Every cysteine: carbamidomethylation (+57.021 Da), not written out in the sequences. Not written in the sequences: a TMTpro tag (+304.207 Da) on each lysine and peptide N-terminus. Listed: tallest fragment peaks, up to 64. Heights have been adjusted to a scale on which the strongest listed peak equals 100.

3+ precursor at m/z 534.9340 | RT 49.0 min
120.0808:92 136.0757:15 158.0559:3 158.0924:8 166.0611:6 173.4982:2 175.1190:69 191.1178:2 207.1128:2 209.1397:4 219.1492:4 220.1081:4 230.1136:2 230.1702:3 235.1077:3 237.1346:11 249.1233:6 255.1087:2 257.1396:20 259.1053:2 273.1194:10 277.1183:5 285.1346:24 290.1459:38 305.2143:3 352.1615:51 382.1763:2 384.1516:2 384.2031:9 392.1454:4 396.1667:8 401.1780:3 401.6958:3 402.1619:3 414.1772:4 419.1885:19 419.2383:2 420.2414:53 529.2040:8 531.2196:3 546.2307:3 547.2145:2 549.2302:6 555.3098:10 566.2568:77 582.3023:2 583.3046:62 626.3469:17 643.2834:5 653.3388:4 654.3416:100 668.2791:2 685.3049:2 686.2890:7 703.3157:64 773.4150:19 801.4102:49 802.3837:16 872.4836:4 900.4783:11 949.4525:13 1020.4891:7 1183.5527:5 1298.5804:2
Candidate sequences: {"DYAFVHFEDR": "99%"}
Modifications: only the fixed ones
Calculated monoisotopic mass: 1601.7799 Da
Precursor mass error: +0.2 ppm
Intensity explained: 95%
Bond coverage: 9 of 9
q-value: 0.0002
Measured neutral mass: 1601.780 Da
Residues whose order the peaks leave open: none
Fragment matches: 120.0808 [imm. F], 136.0757 [imm. Y], 158.0924 [y1-NH3+], 175.1190 [y1+], 207.1128 [int YA-CO], 209.1397 [int VH-CO], 235.1077 [int YA], 237.1346 [int VH], 249.1233 [int FE-CO], 257.1396 [int HF-CO], 259.1053 [int FE-H2O], 273.1194 [y2-NH3+], 277.1183 [int FE], 285.1346 [int HF], 290.1459 [y2+], 305.2143 [intact tag], 352.1615 [y5++], 382.1763 [int YAF], 384.2031 [int FVH], 392.1454 [int FED], 396.1667 [int HFE-H2O], 401.1780 [y3-H2O+], 401.6958 [y6++], 402.1619 [y3-NH3+], 414.1772 [int HFE], 419.1885 [y3+], 420.2414 [b1+], 529.2040 [int HFED], 549.2302 [y4-NH3+], 555.3098 [a2+], 566.2568 [y4+], 583.3046 [b2+], 626.3469 [a3+], 654.3416 [b3+], 685.3049 [y5-H2O+], 686.2890 [y5-NH3+], 703.3157 [y5+], 773.4150 [a4+], 801.4102 [b4+], 802.3837 [y6+], 872.4836 [a5+], 900.4783 [b5+], 949.4525 [y7+], 1020.4891 [y8+], 1183.5527 [y9+]

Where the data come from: Source organism: Rattus norvegicus. Recorded for this sample: material: whole brain. Proteins were subjected to digestion with trypsin. Instrument: Orbitrap Fusion (fragmentation by HCD).